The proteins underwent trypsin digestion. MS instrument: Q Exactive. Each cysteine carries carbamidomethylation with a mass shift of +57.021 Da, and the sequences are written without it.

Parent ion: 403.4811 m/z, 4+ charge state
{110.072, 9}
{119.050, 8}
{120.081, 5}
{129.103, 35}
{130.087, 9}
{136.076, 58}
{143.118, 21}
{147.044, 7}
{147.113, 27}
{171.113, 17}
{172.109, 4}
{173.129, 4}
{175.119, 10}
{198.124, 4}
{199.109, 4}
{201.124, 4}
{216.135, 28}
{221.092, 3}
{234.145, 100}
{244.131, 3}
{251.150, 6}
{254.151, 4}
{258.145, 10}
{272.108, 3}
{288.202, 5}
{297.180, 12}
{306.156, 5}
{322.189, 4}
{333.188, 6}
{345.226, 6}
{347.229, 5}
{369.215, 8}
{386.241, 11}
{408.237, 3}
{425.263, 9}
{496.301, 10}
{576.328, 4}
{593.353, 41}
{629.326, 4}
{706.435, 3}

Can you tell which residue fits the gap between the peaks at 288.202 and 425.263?
gap=137.061; residue=histidine (H); residue mass=137.059

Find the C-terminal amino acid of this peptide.
Arginine (R).

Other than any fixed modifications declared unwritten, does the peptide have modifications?
Modifications to report: none.

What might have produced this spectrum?
YGADKVASLLPAHIR (confidence 99%)

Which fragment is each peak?
110.072 Imm-H, 136.076 Imm-Y, 175.119 y1, 221.092 b2, 258.145 int VAS, 288.202 y2, 297.180 y5^2, 306.156 int PAH, 322.189 int AHI, 386.241 int KVAS, 408.237 y3-NH3, 425.263 y3, 496.301 y4, 576.328 y5-NH3, 593.353 y5, 706.435 y6

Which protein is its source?
Phospho-2-dehydro-3-deoxyheptonate aldolase (aro-8, P80576), residues 340 to 354.

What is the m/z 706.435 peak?
The signal at m/z 706.435 corresponds to y6, namely the last 6 residues (LPAHIR), charge 1+.

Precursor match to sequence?
The calculated m/z comes out at 403.4808, for an error of +0.8 ppm.

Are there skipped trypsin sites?
The enzyme failed to cut after K5, giving a count of 1.